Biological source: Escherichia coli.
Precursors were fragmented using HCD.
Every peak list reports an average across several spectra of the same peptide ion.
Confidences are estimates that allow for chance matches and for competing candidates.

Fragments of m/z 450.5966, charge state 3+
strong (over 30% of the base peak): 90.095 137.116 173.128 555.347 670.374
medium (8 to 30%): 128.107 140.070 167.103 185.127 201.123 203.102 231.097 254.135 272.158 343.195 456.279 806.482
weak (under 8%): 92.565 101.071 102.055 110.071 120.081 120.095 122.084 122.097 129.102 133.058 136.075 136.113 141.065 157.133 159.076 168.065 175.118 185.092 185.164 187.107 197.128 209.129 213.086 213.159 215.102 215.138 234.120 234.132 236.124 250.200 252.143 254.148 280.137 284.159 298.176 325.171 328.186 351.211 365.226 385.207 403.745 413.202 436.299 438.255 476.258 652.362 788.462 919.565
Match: SLTEIK[Label:13C(6)15N(2)]DVLASR[Label:13C(6)15N(4)]
Chance of being right: 99%
Formula: C45[13C]12H102N10[15N]6O20; Calculated mass: 1348.7681 Da; Taxon: Escherichia coli
Peaks accounted for: 102.055 = immonium E, 141.065 = AS-H2O internal, 159.076 = AS internal, 173.128 = a2, 185.127 = y1, 185.164 = VL-CO internal, 187.107 = DV-CO internal, 197.128 = LT-H2O internal, 201.123 = b2, 203.102 = TE-CO internal, 213.086 = TE-H2O internal, 213.159 = VL internal, 215.102 = DV internal, 215.138 = LT internal, 231.097 = TE internal, 250.200 = IK[Label:13C(6)15N(2)] internal, 252.143 = K[Label:13C(6)15N(2)]D internal, 254.148 = y2-H2O, 272.158 = y2, 284.159 = b3-H2O, 328.186 = DVL internal, 343.195 = y3, 351.211 = K[Label:13C(6)15N(2)]DV internal, 365.226 = IK[Label:13C(6)15N(2)]D internal, 403.745 = y7(2+), 413.202 = b4-H2O, 456.279 = y4, 555.347 = y5, 652.362 = y6-H2O, 670.374 = y6, 806.482 = y7, 919.565 = y8